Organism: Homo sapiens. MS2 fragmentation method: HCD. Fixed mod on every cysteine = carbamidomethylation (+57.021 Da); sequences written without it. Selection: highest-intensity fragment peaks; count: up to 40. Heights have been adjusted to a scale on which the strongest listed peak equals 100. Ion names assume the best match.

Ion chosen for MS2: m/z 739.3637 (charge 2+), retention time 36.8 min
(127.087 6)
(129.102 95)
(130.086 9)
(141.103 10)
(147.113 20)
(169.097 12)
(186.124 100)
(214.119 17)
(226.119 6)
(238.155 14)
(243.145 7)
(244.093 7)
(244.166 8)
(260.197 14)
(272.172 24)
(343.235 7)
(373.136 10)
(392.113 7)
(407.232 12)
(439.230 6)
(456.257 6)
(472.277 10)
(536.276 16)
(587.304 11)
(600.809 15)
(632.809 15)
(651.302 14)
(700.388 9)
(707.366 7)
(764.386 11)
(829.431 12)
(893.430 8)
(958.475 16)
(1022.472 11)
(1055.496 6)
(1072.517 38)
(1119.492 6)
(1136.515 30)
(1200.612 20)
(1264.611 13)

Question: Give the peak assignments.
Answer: [(147.113, "y1"), (260.197, "y2"), (407.232, "y3"), (536.276, "y4"), (651.302, "y5"), (764.386, "y6"), (893.430, "y7"), (1022.472, "y8"), (1136.515, "y9"), (1264.611, "y10"), (632.809, "y10^2"), (214.119, "b2"), (456.257, "b4"), (129.102, "y1-H2O"), (130.086, "y1-NH3"), (343.235, "y3-CH4SO"), (472.277, "y4-CH4SO"), (587.304, "y5-CH4SO"), (700.388, "y6-CH4SO"), (829.431, "y7-CH4SO"), (958.475, "y8-CH4SO"), (1072.517, "y9-CH4SO"), (1119.492, "y9-NH3"), (1200.612, "y10-CH4SO"), (600.809, "y10-CH4SO^2"), (439.230, "b4-NH3"), (186.124, "a2"), (707.366, "precursor-CH4SO^2"), (243.145, "int(KN)"), (244.093, "int(NE)"), (373.136, "int(NEE)"), (392.113, "int(DEM[Oxidation])")]

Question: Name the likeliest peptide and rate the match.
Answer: NVKNEEIDEM[Oxidation]IK
Reliability: 0.99